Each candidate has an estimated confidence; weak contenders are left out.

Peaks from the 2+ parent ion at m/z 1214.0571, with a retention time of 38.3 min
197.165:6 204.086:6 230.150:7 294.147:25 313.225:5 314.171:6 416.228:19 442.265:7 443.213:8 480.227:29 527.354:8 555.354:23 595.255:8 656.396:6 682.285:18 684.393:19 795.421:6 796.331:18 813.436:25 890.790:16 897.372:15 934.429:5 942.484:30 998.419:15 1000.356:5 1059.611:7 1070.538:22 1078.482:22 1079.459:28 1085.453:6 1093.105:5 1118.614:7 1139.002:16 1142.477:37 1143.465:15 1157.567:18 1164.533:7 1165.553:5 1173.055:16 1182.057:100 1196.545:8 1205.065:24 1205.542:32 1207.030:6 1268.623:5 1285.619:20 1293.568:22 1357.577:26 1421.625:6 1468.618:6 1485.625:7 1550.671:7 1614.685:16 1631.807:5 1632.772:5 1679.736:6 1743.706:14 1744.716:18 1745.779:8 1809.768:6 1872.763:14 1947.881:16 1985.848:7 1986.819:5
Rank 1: KIAELEEEQSQGSTTNSDWM(ox)K 99%
Modified residues: oxidation on M20; Monoisotopic mass: 2426.0907 Da; Error: +3.7 ppm; Explained intensity: 80%; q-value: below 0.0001; Protein's organism: Homo sapiens; Residues the ladder does not order: K1-A3, M20-K21
Fragment matches: 230.15 -> y2-CH4SO, 294.15 -> y2, 313.23 -> b3, 314.17 -> internal-IAE, 416.23 -> y3-CH4SO, 442.27 -> b4, 443.21 -> internal-AELE, 480.23 -> y3, 527.35 -> a5, 555.35 -> b5, 595.26 -> y4, 656.40 -> a6, 682.29 -> y5, 684.39 -> b6, 795.42 -> b7-H2O, 796.33 -> y6, 813.44 -> b7, 897.37 -> y7, 934.43 -> y8-CH4SO, 942.48 -> b8, 998.42 -> y8, 1070.54 -> b9, 1078.48 -> y10-CH4SO, 1085.45 -> y9, 1142.48 -> y10, 1157.57 -> b10, 1182.06 -> precursor-CH4SO++, 1205.07 -> precursor-H2O++, 1205.54 -> precursor-NH3++, 1268.62 -> b11-NH3, 1285.62 -> b11, 1293.57 -> y12-CH4SO, 1357.58 -> y12, 1421.63 -> y13-CH4SO, 1468.62 -> y13-NH3, 1485.63 -> y13, 1550.67 -> y14-CH4SO, 1614.69 -> y14, 1631.81 -> b15, 1743.71 -> y15, 1744.72 -> y15 iso1, 1872.76 -> y16, 1947.88 -> b18, 1985.85 -> y17

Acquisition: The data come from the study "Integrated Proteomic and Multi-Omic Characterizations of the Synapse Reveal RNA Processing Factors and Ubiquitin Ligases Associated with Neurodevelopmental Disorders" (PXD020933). The study covers Homo sapiens and Mus musculus. Sample details: strain: hiPSC-derived induced neurons; material: induced neurons; time: 3 weeks; extract: postsynaptic density fraction. Proteolysis: trypsin. The instrument was Q Exactive, and the fragmentation method was HCD.